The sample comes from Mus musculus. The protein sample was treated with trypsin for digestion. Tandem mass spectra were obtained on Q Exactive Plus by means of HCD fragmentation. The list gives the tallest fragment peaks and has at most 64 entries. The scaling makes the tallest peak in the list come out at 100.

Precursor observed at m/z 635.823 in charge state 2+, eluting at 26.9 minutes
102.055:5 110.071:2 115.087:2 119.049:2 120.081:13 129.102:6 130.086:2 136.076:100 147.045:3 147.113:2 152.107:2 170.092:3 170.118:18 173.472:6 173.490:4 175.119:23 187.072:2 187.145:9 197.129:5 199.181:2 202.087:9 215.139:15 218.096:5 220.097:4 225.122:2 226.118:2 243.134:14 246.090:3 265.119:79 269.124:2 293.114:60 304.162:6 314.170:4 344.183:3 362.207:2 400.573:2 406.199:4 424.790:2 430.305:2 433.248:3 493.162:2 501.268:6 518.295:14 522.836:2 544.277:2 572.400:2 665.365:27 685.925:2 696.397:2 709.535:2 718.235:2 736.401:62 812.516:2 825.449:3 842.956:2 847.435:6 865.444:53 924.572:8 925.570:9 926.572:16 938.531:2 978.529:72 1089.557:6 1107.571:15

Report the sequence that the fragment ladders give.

The precursor ion (m/z 635.823, charge 2+) has a neutral mass of 1269.631 Da.

y ladder, read from the C-terminal end, beginning with water plus a proton (19.018):
y1 175.119: +156.101 = R
y2 304.162: +129.043 = E
y 518.295: +214.133 = a gap that fits L/I + T (order open)
y 665.365: +147.070 = F
y 736.401: +71.036 = A
y 865.444: +129.043 = E
y 978.529: +113.085 = L/I
y 1107.571: +129.042 = E
From the last y ion up to MH+: 163.07 = Y

b series, reading in from the N-terminus, initial value a proton (1.007):
b2 293.114: +292.107 = a gap that fits E + Y (order open)
b3 406.199: +113.085 = L/I

Partial sequence: YELEAF<gap 214.133>ER. Any L could be I.

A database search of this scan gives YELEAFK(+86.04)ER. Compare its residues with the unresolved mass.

The gap of 214.133 is K(+86.04), calculated 214.132.
Calculated mass 1269.624 Da; observed 1269.631 Da.

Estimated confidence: probable, 90%
Annotated peaks:
136.076 Imm-Y
265.119 a2
978.529 y7
736.401 y5
293.114 b2
865.444 y6
665.365 y4
175.119 y1
215.139 int(EL-CO)
1107.571 y8
243.134 int(EL)
518.295 y3
120.081 Imm-F
304.162 y2
847.435 y6-H2O
501.268 y3-NH3
1089.557 y8-H2O
102.055 Imm-E
314.170 int(LEA)
406.199 b3
433.248 int(AFK(+86.04))
344.183 int(K(+86.04)E)
362.207 int(FK(+86.04))
225.122 int(EL-H2O)